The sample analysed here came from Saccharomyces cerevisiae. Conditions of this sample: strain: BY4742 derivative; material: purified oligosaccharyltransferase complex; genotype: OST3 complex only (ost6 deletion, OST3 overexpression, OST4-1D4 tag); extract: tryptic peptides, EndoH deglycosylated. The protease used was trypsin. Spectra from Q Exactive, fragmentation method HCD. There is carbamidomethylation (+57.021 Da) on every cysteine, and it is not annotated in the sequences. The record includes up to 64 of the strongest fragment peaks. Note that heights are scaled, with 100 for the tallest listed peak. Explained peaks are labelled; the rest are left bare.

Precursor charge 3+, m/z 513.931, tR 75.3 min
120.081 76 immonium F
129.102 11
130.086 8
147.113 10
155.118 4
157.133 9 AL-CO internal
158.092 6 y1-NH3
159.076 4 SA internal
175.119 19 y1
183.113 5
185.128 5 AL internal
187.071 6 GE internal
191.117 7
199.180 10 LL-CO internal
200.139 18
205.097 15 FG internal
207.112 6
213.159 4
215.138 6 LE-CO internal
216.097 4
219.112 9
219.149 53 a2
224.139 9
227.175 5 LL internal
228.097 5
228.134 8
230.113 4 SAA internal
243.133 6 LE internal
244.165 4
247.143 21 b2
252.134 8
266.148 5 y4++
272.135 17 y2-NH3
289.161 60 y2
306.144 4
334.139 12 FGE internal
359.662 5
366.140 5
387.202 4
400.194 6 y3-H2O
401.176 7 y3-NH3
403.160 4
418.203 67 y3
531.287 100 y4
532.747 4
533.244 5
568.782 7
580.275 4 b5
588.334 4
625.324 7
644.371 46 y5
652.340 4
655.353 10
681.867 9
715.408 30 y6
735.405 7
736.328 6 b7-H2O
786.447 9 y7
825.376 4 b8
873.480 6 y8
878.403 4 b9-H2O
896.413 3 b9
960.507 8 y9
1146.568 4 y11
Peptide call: FVFGESSAALLENR (99%)
Formula: C69H106N18O22 | Share of listed intensity explained: 76% | Backbone bonds with an ion: 11 of 13 | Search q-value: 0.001 | Cleavage: one end was not made by the enzyme | Order not fixed by the main ion series: F1-V2, G4-E5